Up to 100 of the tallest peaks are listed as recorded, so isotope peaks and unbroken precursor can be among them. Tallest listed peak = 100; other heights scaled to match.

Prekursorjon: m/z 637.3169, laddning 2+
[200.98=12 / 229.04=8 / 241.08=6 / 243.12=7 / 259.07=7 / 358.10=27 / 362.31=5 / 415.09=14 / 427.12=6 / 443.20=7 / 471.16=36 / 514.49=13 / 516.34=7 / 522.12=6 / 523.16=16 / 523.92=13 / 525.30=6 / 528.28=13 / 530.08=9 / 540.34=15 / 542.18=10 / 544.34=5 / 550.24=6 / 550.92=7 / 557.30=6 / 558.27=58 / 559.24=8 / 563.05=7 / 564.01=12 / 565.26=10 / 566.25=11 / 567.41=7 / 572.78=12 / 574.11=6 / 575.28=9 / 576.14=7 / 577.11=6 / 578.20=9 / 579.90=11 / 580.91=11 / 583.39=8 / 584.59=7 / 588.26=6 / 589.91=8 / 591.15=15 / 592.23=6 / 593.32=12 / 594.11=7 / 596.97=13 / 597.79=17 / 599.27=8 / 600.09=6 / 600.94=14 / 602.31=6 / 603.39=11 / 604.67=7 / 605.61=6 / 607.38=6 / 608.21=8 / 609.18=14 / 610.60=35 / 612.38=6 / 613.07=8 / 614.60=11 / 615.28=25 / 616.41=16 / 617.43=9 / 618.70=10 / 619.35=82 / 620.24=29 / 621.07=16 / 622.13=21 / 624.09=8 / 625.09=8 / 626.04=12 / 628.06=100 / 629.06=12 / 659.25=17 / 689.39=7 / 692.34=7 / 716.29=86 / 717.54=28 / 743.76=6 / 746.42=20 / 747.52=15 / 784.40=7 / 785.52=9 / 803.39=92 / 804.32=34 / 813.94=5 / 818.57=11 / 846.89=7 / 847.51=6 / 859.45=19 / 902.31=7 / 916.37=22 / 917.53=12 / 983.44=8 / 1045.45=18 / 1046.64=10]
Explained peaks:
- a2, 200.98
- b2, 229.04
- b3, 358.10
- a4, 443.20
- b4, 471.16
- y9^2+, 523.16
- b5, 558.27
- b5 iso1, 559.24
- y10^2+, 579.90
- y5-NH3, 602.31
- y5, 619.35
- y5 iso1, 620.24
- precursor-H2O^2+, 628.06
- y6, 716.29
- y7, 803.39
- y7 iso1, 804.32
- y8, 916.37
- y8 iso1, 917.53
- y9, 1045.45
- y9 iso1, 1046.64
Interpretation: DIELSPE(cam)AQSK (low); alternatively DIELSPEAQSK(cam) (very low)

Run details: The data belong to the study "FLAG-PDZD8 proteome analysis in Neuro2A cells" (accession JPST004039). The sample analysed here came from Mus musculus. Recorded for this sample: strain: Neuro2A; material: cells; extract: anti-FLAG immunoprecipitate. Protein digestion was performed with trypsin. Mass spectrometer: LTQ Orbitrap. Fragment tolerance: 0.5 m/z.